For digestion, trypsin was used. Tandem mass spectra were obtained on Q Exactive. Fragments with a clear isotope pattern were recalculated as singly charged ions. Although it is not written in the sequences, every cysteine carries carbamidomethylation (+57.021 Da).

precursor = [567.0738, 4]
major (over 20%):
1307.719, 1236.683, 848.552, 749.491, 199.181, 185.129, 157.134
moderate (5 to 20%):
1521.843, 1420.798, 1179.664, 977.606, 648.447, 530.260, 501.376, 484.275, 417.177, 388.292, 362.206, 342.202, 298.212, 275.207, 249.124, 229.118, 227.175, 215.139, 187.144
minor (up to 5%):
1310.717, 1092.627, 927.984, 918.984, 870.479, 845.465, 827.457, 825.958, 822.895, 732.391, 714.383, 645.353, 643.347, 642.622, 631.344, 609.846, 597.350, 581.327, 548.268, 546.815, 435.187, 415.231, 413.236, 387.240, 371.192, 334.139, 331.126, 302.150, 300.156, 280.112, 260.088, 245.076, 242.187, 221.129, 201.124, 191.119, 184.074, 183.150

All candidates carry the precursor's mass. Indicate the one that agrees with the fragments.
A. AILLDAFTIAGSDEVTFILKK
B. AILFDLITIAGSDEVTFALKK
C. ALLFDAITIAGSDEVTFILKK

AILLDAFTIAGSDEVTFILKK, option A. The number of matched b and y ions is 20 for A, 4 for B and 18 for C.

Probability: 99%
Assignments:
y2 275.207
y3 388.292
y4 501.376
y5 648.447
y6 749.491
y7 848.552
y8 977.606
y9 1092.627
y9^2 546.815
y10 1179.664
y11 1236.683
y12 1307.719
y13 1420.798
y14 1521.843
y16^2 870.479
y17^2 927.984
b2 185.129
b3 298.212
b6 597.350
b8 845.465
y10-H2O^2 581.327
y11-H2O^2 609.846
y12-H2O^2 645.353
y15-H2O^2 825.958
y17-H2O^2 918.984
b8-H2O 827.457
a2 157.134
internal-TI-CO 187.144
internal-IL-CO 199.181
internal-VT 201.124
internal-TI 215.139
internal-FT-CO 221.129
internal-IL 227.175
internal-LD 229.118
internal-LK 242.187
internal-DE 245.076
internal-FT 249.124
internal-GSD 260.088
internal-LDA 300.156
internal-AGSD 331.126
internal-DAF 334.139
internal-LLD 342.202
internal-FTI 362.206
internal-LLDA 413.236
internal-DAFT 435.187